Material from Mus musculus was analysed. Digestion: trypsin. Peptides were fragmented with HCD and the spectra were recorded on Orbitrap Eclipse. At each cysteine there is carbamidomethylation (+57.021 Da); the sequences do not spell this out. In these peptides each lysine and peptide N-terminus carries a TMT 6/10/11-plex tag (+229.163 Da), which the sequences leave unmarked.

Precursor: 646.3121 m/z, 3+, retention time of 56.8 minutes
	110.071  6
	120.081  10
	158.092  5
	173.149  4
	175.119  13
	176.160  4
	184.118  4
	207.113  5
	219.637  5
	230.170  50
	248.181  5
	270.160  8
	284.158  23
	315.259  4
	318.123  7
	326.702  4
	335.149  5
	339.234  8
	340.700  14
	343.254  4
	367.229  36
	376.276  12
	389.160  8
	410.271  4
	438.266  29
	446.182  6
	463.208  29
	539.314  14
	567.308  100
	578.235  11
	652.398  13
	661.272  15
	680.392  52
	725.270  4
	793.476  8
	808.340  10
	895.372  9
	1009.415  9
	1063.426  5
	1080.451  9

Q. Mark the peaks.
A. 175.119 is y1 +R, 335.149 is y2 +C, 463.208 is y3 +Q, 578.235 is y4 +D, 725.270 is y5 +M[Oxidation], 367.229 is b1 +H, 184.118 is b1^2, 438.266 is b2 +A, 219.637 is b2^2, 567.308 is b3 +E, 284.158 is b3^2, 680.392 is b4 +L, 340.700 is b4^2, 793.476 is b5 +I, 158.092 is y1-NH3, 318.123 is y2-NH3, 446.182 is y3-NH3, 661.272 is y5-CH4SO, 808.340 is y6-CH4SO, 895.372 is y7-CH4SO, 1009.415 is y8-CH4SO, 1080.451 is y9-CH4SO, 339.234 is a1, 410.271 is a2, 539.314 is a3, 652.398 is a4, 110.071 is imm. H, 120.081 is imm. F, 230.170 is intact tag

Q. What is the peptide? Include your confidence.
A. HAELIANSFM[Oxidation]DQCR [almost certain]